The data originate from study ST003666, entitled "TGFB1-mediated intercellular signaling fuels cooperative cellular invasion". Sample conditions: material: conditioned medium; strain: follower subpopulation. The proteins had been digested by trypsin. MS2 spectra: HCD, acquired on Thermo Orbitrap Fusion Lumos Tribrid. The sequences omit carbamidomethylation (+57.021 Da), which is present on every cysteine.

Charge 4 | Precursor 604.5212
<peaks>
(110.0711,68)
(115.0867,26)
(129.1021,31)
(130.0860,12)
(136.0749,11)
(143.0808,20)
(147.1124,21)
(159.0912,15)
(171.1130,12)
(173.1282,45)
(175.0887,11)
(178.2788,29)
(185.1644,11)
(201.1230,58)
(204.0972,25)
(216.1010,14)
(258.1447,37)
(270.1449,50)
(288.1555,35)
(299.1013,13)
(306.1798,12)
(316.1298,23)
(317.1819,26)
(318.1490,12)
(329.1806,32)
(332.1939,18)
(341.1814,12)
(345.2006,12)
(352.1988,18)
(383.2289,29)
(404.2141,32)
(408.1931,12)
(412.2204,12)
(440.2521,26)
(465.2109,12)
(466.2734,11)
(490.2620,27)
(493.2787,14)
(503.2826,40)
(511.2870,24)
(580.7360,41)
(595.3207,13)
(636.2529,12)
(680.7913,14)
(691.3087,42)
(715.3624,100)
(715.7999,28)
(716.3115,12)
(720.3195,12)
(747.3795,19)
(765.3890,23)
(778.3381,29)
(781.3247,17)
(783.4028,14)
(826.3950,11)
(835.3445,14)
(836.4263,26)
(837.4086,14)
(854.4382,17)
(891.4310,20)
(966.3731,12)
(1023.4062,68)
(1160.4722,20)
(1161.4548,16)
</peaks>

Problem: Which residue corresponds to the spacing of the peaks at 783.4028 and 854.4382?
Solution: Gap 71.0354: alanine (A), residue mass 71.0371.

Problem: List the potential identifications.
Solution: AATLHTSTAMAAQHGMDDDGTGQK
Probability correct: 0.99

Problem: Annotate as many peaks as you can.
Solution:
110.0711	immonium H
115.0867	a2
129.1021	y1-H2O
130.0860	y1-NH3
143.0808	b2
147.1124	y1
258.1447	y2-NH3
332.1939	y3
352.1988	internal TLH
490.2620	y5
580.7360	y11 2+
595.3207	b6
636.2529	y12-NH3 2+
715.7999	y14 2+
720.3195	y7
765.3890	b8-H2O
781.3247	y15 2+
783.4028	b8
835.3445	y8
836.4263	b9-H2O
854.4382	b9
966.3731	y9
1023.4062	y10
1160.4722	y11

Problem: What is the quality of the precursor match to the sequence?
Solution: With a calculated m/z of 604.5220, the error comes to -1.4 ppm.

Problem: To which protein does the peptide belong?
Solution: Gelsolin (GSN, P06396), residues 424 to 447.

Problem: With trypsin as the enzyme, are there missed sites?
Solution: Count: 0.

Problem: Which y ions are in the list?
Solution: y1, y3, y5, y7, y8, y9, y10, y11, y14 and y15.